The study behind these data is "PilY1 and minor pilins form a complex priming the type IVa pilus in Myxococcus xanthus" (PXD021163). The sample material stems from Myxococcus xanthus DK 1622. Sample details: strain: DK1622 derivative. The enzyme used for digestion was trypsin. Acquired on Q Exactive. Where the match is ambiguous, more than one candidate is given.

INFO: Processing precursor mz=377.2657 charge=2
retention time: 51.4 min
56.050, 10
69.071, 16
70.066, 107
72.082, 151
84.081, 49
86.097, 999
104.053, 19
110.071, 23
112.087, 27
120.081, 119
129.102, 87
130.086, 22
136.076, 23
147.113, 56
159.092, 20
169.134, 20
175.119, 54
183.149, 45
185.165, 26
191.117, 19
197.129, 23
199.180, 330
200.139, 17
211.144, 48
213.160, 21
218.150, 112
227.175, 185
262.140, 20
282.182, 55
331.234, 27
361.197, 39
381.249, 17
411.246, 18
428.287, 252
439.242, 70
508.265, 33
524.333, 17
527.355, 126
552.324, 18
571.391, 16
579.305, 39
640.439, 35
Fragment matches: y1 (147.113); y2 (218.150); y3 (331.234); y4 (428.287); y5 (527.355); y6 (640.439); b2 (227.175); y1-H2O (129.102); y1-NH3 (130.086); y2-H2O (200.139); a2 (199.180); VP-CO internal (169.134); PL-CO internal (183.149); LV-CO internal (185.165); VP internal (197.129); PL internal (211.144); LV internal (213.160); PLA internal (282.182); VPLA internal (381.249); immonium P (70.066); immonium V (72.082); immonium K-NH3 (84.081); immonium L/I (86.097)
Rank 1: LLVPLAK
Assignment confidence: almost certain, 99%
Modified residues: none
Calculated monoisotopic mass: 752.5160 Da
Precursor error: +1.1 ppm
Bond coverage: 6 of 6
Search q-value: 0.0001
From protein: acyl-CoA oxidase (MXAN_6432, Q1CYG7)
Position in protein: 369-375
Taxon: Myxococcus xanthus
Order not fixed by the main ion series: none